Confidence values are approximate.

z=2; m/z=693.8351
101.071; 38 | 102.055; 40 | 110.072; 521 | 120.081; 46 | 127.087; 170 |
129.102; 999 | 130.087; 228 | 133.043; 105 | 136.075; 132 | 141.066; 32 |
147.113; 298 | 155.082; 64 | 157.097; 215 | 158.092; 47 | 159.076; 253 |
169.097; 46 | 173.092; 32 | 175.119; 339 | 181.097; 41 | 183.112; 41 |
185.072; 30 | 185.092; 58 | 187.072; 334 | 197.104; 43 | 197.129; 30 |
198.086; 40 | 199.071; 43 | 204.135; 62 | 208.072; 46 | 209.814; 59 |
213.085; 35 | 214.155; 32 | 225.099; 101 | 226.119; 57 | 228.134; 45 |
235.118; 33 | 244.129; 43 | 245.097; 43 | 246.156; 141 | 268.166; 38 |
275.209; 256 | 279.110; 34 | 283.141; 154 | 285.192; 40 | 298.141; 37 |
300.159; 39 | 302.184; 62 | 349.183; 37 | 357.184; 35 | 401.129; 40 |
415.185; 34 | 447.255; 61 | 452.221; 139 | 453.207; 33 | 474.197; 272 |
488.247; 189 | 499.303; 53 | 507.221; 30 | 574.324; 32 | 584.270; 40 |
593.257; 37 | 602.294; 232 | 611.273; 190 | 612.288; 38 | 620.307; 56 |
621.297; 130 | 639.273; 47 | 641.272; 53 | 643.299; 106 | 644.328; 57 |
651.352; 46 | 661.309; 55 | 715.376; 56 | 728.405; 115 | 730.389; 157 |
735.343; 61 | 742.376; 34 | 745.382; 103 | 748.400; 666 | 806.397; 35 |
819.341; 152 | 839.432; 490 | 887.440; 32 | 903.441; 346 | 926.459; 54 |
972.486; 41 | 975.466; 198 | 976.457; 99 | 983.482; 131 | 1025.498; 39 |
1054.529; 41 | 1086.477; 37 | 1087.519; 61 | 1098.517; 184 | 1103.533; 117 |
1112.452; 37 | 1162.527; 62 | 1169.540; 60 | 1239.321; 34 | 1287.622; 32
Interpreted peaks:
mz,ion
147.113,y1
275.209,y2
447.255,y4
651.352,y6
748.400,y7
972.486,y9
1087.519,y10
187.072,b2
300.159,b3
415.185,b4
639.273,b6
1112.452,b11
129.102,y1-H2O
130.087,y1-NH3
730.389,y7-H2O
159.076,a2
453.207,LDSH internal
474.197,PGFGD internal
602.294,PGFGDK internal
110.072,immonium H
120.081,immonium F
ID: DALDSHPGFGDKK
Posterior probability: 99%
Lower-ranked matches: nothing close
PTMs: none | Formula: C60H91N17O21 | Calculated mass: 1385.6575 Da | Precursor mass error: -1.4 ppm | Explained intensity: 42% | Source protein: Delta-aminolevulinic acid dehydratase (PTTT1_LOCUS27502, A0A8J9TEJ3) | Protein positions: 38-50 | Organism: Phaeodactylum tricornutum | Precursor neutral mass: 1385.656 Da

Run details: The sample comes from Phaeodactylum tricornutum. The study provides a reference proteome of the model diatom Phaeodactylum tricornutum under nitrogen shortage. Cells were grown for 7 days in triplicate flasks in nitrogen-rich (10N10P) or nitrate-free (00N10P) artificial seawater medium, and proteomes were compared by label-free quantitative proteomics. Recorded for this sample: strain: Pt1 CCMP2561; material: cells; time: 7 days. Proteolysis was carried out with trypsin. Acquired on Q Exactive HF with HCD.